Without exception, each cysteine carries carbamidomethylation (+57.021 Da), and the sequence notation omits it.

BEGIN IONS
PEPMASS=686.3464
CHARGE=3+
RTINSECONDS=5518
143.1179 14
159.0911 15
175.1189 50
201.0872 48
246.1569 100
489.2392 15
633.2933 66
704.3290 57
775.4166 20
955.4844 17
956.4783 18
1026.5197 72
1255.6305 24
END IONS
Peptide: RGIDDVVAEAVEVAGSGADAR
Reliability: 0.90
Next best: none found
Mods: none | Elemental formula: C84H141N27O33 | Cleavages seen: 7 of 20 | Precursor neutral mass: 2056.017 Da | Order not shown by the fragments: R1-E9, V11-V13, G15-S16, G17-D19
Assignments:
y_1	175.1189
internal-AE	201.0872
y_2	246.1569
y_5	489.2392
y_7	633.2933
y_8	704.3290
b_9	955.4844
b_10	1026.5197

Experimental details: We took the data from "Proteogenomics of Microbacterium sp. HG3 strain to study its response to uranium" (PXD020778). Source organism: Microbacterium sp. Recorded for this sample: strain: HG3. The enzyme used for digestion was trypsin. The data come from Q Exactive HF.